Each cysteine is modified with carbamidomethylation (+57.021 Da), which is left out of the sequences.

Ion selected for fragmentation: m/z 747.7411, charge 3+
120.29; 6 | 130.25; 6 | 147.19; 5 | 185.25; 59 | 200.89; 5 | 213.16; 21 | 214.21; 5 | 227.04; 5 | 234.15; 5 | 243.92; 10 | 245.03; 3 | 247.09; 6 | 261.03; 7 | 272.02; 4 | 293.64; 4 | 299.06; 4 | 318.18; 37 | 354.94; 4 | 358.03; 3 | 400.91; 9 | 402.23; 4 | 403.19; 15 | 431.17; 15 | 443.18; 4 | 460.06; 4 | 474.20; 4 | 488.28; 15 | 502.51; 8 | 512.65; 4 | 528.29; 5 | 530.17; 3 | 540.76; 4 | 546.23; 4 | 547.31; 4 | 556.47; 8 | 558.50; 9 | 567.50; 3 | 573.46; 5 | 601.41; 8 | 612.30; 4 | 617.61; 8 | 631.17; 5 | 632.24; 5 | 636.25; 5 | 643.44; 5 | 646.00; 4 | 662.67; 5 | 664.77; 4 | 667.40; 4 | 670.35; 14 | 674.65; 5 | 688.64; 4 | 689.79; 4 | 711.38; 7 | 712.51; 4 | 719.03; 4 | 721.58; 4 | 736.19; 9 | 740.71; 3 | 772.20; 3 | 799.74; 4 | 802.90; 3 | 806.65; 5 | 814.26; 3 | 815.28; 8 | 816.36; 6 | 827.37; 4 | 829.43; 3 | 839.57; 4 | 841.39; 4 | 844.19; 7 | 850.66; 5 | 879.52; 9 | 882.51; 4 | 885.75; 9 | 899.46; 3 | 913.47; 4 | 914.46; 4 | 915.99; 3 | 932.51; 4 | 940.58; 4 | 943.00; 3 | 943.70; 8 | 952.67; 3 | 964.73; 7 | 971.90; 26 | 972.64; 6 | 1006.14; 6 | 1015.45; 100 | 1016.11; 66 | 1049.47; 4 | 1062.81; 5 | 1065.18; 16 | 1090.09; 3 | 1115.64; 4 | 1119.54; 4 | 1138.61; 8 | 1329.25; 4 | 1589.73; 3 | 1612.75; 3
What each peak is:
ion	m/z
y1	147.19
y4	402.23
y10	1115.64
y10²⁺	558.50
y17²⁺	943.00
y18²⁺	971.90
y19²⁺	1015.45
b2	213.16
b9	882.51
a2	185.25
Best match: LVSGGAQLRPFPQEVMEAALK 0.99
Molecular formula: C100H165N27O29S
Monoisotopic mass: 2240.1987 Da
Mass error: +1.2 ppm
Share of listed intensity explained: 29%
Bond coverage: 7 of 20
Observed mass: 2240.201 Da
Order not shown by the fragments: L1-V2, G5-R9, P10-F11, P12-E17, A18-L20

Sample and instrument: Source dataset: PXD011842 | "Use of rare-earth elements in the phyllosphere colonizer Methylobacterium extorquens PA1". The sample was prepared from Methylorubrum extorquens PA1. Recorded for this sample: strain: PA1; material: bacterial cells. Proteolysis: trypsin. The measurements used Orbitrap Fusion as the mass spectrometer and HCD for fragmentation. Expect fragment mass errors of up to 0.5 m/z.